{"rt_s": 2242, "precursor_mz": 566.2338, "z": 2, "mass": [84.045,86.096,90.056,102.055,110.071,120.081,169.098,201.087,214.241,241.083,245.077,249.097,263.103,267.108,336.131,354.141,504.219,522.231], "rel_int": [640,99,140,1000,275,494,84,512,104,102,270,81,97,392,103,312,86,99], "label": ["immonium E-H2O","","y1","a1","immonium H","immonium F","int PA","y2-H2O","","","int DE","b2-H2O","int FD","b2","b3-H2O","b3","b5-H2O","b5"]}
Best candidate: EHSPAFDEEA [0.90]
Modified residues: none
Formula: C48H66N12O20
Matched intensity: 94%
Bonds covered: 4 of 9
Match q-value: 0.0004
Precursor neutral mass: 1130.453 Da
Order taken from the database: E1-H2, P4-A5, F6-E9

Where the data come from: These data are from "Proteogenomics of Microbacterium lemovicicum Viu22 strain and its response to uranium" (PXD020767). Biological source: Microbacterium sp. LEw-1055. Sample details: strain: Viu22. Protease: trypsin. Which instrument? Q Exactive HF.